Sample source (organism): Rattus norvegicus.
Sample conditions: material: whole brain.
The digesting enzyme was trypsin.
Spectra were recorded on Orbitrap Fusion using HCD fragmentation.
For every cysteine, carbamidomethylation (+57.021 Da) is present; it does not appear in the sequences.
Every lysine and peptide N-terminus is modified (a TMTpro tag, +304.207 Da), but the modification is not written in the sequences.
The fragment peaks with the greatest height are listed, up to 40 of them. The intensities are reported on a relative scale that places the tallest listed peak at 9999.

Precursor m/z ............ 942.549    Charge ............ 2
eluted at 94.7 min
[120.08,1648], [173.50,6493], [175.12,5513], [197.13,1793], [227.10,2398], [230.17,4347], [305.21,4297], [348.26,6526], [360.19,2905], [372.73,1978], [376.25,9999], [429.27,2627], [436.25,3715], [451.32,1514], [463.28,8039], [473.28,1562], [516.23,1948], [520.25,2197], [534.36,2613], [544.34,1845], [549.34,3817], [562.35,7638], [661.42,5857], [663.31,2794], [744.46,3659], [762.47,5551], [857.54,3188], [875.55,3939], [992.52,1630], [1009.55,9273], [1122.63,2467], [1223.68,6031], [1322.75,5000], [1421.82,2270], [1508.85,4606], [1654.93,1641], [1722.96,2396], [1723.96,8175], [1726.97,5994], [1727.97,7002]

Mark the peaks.
ion	m/z
y1 +R	175.12
y8	1009.55
y9 +L	1122.63
y10 +T	1223.68
y11 +V	1322.75
y12 +V	1421.82
y13 +S	1508.85
b1 +A	376.25
b2 +S	463.28
b3 +V	562.35
b4 +V	661.42
b5 +T	762.47
b6 +L	875.55
y4-NH3	520.25
y8-NH3	992.52
b3-H2O	544.34
b5-H2O	744.46
b6-H2O	857.54
a1	348.26
a3	534.36
PV internal	197.13
PVY internal	360.19
LPVY internal	473.28
Imm-F	120.08
cleaved tag	305.21

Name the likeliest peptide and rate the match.
ASVVTLPVYLNFTR (0.99)